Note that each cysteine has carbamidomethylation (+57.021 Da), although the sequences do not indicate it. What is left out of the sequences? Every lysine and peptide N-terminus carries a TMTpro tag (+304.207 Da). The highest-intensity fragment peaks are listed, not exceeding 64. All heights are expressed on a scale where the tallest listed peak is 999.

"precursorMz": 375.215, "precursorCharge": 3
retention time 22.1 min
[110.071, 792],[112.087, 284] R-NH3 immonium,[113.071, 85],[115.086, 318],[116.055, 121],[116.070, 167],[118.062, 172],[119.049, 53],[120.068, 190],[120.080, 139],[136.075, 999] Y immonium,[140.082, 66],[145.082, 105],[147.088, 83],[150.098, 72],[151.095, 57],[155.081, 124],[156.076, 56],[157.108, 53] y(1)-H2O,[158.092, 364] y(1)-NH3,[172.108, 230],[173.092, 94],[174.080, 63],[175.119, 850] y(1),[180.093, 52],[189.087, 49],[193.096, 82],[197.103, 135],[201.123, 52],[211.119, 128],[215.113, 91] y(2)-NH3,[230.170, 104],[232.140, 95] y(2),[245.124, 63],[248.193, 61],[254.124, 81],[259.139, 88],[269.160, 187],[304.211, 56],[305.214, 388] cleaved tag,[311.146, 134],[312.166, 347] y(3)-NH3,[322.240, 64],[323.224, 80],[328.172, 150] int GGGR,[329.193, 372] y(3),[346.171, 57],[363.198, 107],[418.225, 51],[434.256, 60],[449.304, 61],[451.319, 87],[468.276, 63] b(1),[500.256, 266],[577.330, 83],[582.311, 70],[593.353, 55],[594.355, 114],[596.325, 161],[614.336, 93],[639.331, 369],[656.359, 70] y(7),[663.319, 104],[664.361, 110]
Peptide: YGGGRPGR 99%
Elemental formula: C42[13C]7H79N15[15N]2O13 | Backbone bonds with an ion: 4 of 7 | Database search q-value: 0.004 | Protein match: Small ribosomal subunit protein uS4 (Rps9, Q6ZWN5) | Taxon: Mus musculus | Precursor neutral mass: 1122.623 Da

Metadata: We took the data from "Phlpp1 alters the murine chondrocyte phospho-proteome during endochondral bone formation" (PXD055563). The biological source of the sample is Mus musculus. The protease here was trypsin. Acquired on Orbitrap Fusion Lumos.